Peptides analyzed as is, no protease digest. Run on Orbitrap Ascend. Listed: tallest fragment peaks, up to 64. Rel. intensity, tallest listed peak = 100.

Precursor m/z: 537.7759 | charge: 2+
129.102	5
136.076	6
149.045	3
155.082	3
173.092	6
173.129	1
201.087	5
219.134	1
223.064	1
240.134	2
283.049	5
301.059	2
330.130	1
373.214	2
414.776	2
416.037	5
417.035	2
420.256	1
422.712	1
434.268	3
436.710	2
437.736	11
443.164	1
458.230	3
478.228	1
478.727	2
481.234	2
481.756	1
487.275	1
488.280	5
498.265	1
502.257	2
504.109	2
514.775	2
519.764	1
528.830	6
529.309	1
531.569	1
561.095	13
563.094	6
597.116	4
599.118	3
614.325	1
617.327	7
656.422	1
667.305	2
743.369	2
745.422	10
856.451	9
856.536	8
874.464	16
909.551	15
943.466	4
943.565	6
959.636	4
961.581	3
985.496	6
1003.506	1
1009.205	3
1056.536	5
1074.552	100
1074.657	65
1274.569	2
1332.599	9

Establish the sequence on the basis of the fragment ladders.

The precursor ion at m/z 537.7759 carries charge 2+, so its neutral mass is 1073.537 Da.

y series read C-terminus first; origin at water plus a proton (19.018):
y? 488.280: +469.262 = a gap of unknown composition
y? 617.327: +129.047 = E
y? 745.422: +128.095 = K
y? 874.464: +129.042 = E
y? 1003.506: +129.042 = E
The gap from the last y ion to the whole peptide (MH+) is 71.04, which corresponds to A

Reading the b ions from the N-terminus, with a proton (1.007) as the start:
b2 201.087: +200.080 = a gap that could be A + E, or C + P
b3 330.130: +129.043 = E
b4 458.230: +128.100 = K
b6 743.369: +285.139 = a gap that could be E + R, or V + W
Between the last b ion and the whole peptide (MH+ - H2O): 313.16 = a gap of unknown composition

Between the cleavages of b 743.369 and y 488.280, by the precursor mass: 156.10 = R

Together the steps give AEEKER<313.16>, with each open stretch written as its mass.

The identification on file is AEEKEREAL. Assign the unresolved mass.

313.16: EAL, 313.164 by calculation
Total: 1073.535 Da calculated, 1073.537 Da from the precursor.

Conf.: 99%
Assigned peaks:
488.280 y4
617.327 y5
745.422 y6
373.214 y6++
874.464 y7
437.736 y7++
1003.506 y8
502.257 y8++
201.087 b2
330.130 b3
458.230 b4
743.369 b6
436.710 b7++
856.451 y7-H2O
985.496 y8-H2O
173.092 a2